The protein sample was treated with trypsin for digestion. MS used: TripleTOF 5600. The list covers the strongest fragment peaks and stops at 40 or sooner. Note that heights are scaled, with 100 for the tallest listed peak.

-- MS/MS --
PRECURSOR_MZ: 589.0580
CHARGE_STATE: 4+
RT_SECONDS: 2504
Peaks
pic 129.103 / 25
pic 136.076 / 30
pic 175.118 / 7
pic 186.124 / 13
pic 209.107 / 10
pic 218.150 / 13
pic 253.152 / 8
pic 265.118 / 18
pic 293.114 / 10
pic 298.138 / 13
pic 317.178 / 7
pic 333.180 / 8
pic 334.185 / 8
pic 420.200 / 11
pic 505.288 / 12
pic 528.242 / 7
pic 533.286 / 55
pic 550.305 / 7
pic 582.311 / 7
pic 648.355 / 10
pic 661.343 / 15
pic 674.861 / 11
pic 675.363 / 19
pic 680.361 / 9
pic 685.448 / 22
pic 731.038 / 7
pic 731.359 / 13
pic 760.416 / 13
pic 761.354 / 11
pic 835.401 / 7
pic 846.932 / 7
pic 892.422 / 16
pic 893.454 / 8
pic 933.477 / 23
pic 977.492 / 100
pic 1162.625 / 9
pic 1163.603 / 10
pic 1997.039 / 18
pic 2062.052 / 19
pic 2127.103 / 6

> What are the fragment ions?
y2 at 218.150 | y3 at 333.180 | y6 at 680.361 | y9 at 977.492 | y11 at 1162.625 | y13^2 at 674.861 | y17^2 at 846.932 | b2 at 209.107 | b5 at 420.200 | b6 at 533.286 | b7 at 661.343 | b9 at 835.401 | b10 at 892.422 | y1-H2O at 129.103 | y22-H2O at 2127.103 | b8-NH3 at 731.359 | a6 at 505.288 | internal-GK at 186.124 | internal-PAE at 298.138

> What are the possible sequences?
AHGPGLQSSGLSVGKPAEFTVDAK
How sure: secure, 99%

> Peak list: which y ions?
y2, y3, y6, y9, y11, y13 and y17.

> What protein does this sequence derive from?
Filamin A, alpha (actin binding protein 280) (A0A8C1QJH5), residues 683 to 706 (other genes whose proteins hold it: 27).

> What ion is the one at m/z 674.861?
The ion at m/z 674.861 is y13^2, corresponding to the last 13 residues (SVGKPAEFTVDAK), charge 2+.

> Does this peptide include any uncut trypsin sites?
The peptide contains none.